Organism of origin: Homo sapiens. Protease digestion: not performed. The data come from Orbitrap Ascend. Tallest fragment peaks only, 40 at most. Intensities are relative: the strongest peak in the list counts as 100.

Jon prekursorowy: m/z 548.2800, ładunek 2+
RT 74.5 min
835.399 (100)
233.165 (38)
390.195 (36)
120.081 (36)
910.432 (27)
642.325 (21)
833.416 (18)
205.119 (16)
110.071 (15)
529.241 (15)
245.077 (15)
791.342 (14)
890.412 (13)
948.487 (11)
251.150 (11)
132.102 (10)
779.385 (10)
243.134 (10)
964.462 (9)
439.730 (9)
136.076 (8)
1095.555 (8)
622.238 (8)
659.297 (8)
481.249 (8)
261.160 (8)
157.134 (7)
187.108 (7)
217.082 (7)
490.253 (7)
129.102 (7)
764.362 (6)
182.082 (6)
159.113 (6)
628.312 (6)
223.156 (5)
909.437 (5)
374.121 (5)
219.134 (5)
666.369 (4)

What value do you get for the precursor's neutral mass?
1094.545 Da, found by subtracting 1.00728 from the m/z and multiplying the difference by 2.

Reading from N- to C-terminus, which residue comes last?
That is leucine or isoleucine (L/I).

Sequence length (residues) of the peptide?
9 residues in total.

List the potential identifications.
  FLADRTEML (99%)

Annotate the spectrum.
132.102 y1; 764.362 y6; 835.399 y7; 948.487 y8; 261.160 b2; 833.416 b7; 964.462 b8; 233.165 a2; 1095.555 parent; 120.081 immonium F

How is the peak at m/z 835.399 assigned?
Assignment for m/z 835.399: y7, i.e. the last 7 residues (ADRTEML), charge 1+.